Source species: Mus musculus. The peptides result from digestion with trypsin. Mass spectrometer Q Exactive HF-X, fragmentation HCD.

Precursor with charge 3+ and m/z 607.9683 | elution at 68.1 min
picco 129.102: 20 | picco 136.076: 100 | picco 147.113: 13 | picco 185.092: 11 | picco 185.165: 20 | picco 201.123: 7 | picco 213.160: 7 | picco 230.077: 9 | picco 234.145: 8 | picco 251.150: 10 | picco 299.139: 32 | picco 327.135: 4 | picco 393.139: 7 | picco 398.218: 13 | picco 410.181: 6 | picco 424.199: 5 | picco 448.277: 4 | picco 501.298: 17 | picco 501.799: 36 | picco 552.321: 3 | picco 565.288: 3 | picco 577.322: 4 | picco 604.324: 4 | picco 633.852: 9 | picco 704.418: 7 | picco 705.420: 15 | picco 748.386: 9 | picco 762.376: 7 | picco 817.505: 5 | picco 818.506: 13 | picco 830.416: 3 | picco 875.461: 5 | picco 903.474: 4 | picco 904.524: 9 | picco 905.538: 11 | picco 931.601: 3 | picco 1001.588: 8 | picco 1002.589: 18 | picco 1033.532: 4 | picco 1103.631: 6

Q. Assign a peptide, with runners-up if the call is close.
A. YYNDYGDIIKETLSK [99%]

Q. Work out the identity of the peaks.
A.
- y1, 147.113
- y2, 234.145
- y4, 448.277
- y5, 577.322
- y6, 705.420
- y7, 818.506
- y10, 1103.631
- y10++, 552.321
- y11++, 633.852
- y13++, 748.386
- b2, 327.135
- y1-H2O, 129.102
- a2, 299.139
- int. LS, 201.123
- int. ND, 230.077
- int. YND, 393.139
- Imm-Y, 136.076

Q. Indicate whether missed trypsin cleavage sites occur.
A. Count: 1. Location: after K10.

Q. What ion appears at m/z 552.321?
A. m/z 552.321 is y10++: the last 10 residues (GDIIKETLSK), charge 2+.

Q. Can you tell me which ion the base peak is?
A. m/z 136.076, ion Imm-Y, the immonium ion of tyrosine.

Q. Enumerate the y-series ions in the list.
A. y1, y2, y4, y5, y6, y7, y10, y11 and y13.